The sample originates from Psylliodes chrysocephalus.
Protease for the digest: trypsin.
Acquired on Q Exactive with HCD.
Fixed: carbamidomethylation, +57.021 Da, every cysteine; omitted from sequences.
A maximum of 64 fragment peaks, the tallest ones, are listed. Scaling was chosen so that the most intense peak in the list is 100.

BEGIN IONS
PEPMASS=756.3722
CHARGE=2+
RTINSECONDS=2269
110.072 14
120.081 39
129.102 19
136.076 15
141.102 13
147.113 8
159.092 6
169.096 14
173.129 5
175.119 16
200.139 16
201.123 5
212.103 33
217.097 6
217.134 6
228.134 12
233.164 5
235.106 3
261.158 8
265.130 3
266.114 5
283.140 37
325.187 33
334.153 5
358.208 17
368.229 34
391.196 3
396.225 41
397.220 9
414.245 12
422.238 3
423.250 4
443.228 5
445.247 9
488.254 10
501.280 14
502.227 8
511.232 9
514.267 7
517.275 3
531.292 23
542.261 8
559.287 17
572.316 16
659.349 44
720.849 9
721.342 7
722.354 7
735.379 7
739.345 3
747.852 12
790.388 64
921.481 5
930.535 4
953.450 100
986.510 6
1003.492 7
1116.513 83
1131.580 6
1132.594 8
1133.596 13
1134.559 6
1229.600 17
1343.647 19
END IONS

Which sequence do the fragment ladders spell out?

Precursor m/z 756.3722, charge 2+, neutral mass 1510.730 Da.

Series: y; read from: C-terminus; start: water plus a proton (19.018):
y1 175.119: +156.101 = R
y 414.245: +239.126 = an unread stretch
y 501.280: +87.035 = S
y 572.316: +71.036 = A
y 659.349: +87.033 = S
y 790.388: +131.039 = M
y 953.450: +163.062 = Y
y 1116.513: +163.063 = Y
y 1229.600: +113.087 = L/I
y 1343.647: +114.047 = N
The whole peptide (MH+) lies 168.09 above the last y ion, matching a gap (could be A + P, in either order)

Starting from a proton (1.007), the b series reads from the N-terminus:
b2 169.096: +168.089 = a gap (could be A + P, in either order)
b3 283.140: +114.044 = N
b4 396.225: +113.085 = L/I
b5 559.287: +163.062 = Y
b6 722.354: +163.067 = Y

What the steps support is [168.089 Da]NLYYMSAS[239.126 Da]R; they leave the rest open. L is written for L/I.

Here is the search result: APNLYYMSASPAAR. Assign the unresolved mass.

- AP: calculated 168.090, observed 168.089
- PAA: calculated 239.127, observed 239.126
The whole peptide comes to 1510.724 Da, against 1510.730 measured.

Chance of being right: 0.99
Peak annotations: imm(Y) = 136.076, a2 = 141.102, b2 = 169.096, y1 = 175.119, int(NL-CO) = 200.139, int(PN) = 212.103, int(NL) = 228.134, b3-H2O = 265.130, b3-NH3 = 266.114, b3 = 283.140, int(PNL) = 325.187, a4 = 368.229, int(NLY) = 391.196, b4 = 396.225, y4-NH3 = 397.220, y4 = 414.245, int(PNLY) = 488.254, y5 = 501.280, a5 = 531.292, b5-NH3 = 542.261, b5 = 559.287, y6 = 572.316, y7 = 659.349, y13^2+ = 720.849, b6 = 722.354, prec-NH3^2+ = 747.852, y8 = 790.388, y9 = 953.450, y10 = 1116.513, y11 = 1229.600, y12 = 1343.647